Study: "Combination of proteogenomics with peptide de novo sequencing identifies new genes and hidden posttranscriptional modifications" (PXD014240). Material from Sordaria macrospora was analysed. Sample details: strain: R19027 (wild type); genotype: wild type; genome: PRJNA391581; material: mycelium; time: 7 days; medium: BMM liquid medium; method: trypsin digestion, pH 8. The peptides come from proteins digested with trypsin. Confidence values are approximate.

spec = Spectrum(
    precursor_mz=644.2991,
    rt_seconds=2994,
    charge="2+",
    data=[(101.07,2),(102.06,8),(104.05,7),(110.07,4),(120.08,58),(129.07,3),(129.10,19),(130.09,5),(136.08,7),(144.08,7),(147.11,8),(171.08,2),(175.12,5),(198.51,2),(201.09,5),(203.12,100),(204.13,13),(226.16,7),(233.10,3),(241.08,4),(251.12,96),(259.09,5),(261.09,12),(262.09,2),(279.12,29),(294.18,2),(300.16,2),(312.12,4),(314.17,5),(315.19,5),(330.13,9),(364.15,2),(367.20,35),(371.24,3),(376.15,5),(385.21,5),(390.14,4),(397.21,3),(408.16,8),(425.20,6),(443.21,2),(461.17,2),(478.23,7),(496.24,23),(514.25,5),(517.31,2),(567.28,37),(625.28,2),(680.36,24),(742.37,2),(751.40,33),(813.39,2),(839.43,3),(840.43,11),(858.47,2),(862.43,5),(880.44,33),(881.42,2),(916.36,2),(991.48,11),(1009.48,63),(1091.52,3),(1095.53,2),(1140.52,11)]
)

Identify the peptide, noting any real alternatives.
1. FMEEALAEYGK, near certain

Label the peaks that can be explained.
y_1 147.11
y_2 204.13
y_3 367.20
y_4 496.24
y_5 567.28
y_6 680.36
y_7 751.40
y_8 880.44
y_9 1009.48
y_10 1140.52
b_2 279.12
b_3 408.16
y_1-H2O 129.10
y_1-NH3 130.09
y_4-H2O 478.23
y_8-H2O 862.43
y_9-H2O 991.48
a_2 251.12
int EA 201.09
int ME-CO 233.10
int EE-H2O 241.08
int EE 259.09
int ME 261.09
int EEA-H2O 312.12
int EAL 314.17
int EEA 330.13
int AEY 364.15
int EALA 385.21
int MEE 390.14
int EEAL 443.21
int MEEA 461.17
imm E 102.06
imm M 104.05
imm F 120.08
imm Y 136.08

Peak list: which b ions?
b2 and b3.

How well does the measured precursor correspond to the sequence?
Computed m/z 644.2999, giving -1.3 ppm error.

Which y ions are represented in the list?
y1, y2, y3, y4, y5, y6, y7, y8, y9 and y10.

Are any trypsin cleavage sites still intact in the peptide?
Zero.